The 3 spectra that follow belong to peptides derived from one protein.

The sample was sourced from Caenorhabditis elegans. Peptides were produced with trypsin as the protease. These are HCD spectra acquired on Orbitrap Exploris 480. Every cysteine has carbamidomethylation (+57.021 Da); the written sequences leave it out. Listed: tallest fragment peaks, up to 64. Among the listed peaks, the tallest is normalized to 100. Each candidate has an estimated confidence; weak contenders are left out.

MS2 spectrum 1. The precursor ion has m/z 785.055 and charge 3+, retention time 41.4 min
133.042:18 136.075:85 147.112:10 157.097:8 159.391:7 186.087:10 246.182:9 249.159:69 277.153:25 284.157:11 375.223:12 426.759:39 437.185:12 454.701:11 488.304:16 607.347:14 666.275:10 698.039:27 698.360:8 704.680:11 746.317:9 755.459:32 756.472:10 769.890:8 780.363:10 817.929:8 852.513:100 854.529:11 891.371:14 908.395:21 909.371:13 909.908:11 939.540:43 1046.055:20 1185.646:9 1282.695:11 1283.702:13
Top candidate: YICSAANQYGTGQSPPAVLEVK
ID confidence: 99%
Labelled peaks: 133.042 (imm(C(cam))), 136.075 (imm(Y)), 147.112 (y(1)), 186.087 (internal AN), 246.182 (y(2)), 249.159 (a(2)), 277.153 (b(2)), 375.223 (y(3)), 426.759 (y(8)²⁺), 437.185 (b(3)), 488.304 (y(4)), 666.275 (b(6)), 755.459 (y(7)), 852.513 (y(8)), 891.371 (b(8)-NH3), 908.395 (b(8)), 939.540 (y(9)), 1282.695 (y(13)), 1283.702 (y(13)+i)

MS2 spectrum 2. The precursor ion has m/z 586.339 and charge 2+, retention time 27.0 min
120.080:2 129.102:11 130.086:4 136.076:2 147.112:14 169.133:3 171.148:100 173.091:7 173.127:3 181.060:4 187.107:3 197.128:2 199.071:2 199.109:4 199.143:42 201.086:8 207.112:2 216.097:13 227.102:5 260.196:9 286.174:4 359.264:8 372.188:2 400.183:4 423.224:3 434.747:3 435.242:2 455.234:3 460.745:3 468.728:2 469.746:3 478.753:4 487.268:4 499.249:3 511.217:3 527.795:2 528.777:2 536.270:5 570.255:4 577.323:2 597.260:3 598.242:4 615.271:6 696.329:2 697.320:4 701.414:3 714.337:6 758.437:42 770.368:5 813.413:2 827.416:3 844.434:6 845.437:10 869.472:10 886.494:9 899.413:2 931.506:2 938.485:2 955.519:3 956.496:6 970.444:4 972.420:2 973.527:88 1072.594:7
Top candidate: VVSQGDNIVLK
ID confidence: 99%
Labelled peaks: 129.102 (y(1)-H2O), 130.086 (y(1)-NH3), 147.112 (y(1)), 171.148 (a(2)), 187.107 (internal VS), 199.143 (b(2)), 216.097 (internal SQ), 260.196 (y(2)), 286.174 (b(3)), 359.264 (y(3)), 372.188 (internal VSQG), 400.183 (internal GDNI), 434.747 (y(8)-H2O²⁺), 435.242 (y(8)-NH3²⁺), 478.753 (y(9)-NH3²⁺), 487.268 (y(9)²⁺), 527.795 (y(10)-H2O²⁺), 701.414 (y(6)), 758.437 (y(7)), 813.413 (b(8)), 869.472 (y(8)-NH3), 886.494 (y(8)), 955.519 (y(9)-H2O), 956.496 (y(9)-NH3), 973.527 (y(9)), 1072.594 (y(10))

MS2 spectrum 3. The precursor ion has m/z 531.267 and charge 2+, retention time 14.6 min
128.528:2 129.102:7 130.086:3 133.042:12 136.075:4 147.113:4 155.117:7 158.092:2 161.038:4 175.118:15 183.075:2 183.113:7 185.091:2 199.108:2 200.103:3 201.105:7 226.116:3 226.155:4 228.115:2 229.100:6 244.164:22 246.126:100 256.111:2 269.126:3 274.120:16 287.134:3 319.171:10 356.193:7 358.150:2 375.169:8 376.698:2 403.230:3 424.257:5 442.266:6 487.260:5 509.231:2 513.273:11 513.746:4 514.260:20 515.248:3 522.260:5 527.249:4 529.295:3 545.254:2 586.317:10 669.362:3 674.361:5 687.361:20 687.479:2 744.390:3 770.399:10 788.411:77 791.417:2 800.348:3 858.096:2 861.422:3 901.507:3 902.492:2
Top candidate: CITTGSPTPK
ID confidence: 99%
Labelled peaks: 129.102 (y(1)-H2O), 130.086 (y(1)-NH3), 133.042 (a(1)), 147.113 (y(1)), 185.091 (internal SP), 199.108 (internal PT), 226.155 (y(2)-H2O), 244.164 (y(2)), 246.126 (a(2)), 256.111 (b(2)-H2O), 274.120 (b(2)), 375.169 (b(3)), 424.257 (y(4)-H2O), 442.266 (y(4)), 522.260 (precursor-H2O²⁺), 529.295 (y(5)), 586.317 (y(6)), 669.362 (y(7)-H2O), 687.361 (y(7)), 770.399 (y(8)-H2O), 788.411 (y(8)), 800.348 (b(8)-H2O), 901.507 (y(9))

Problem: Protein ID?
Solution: Basement membrane proteoglycan (unc-52, Q06561).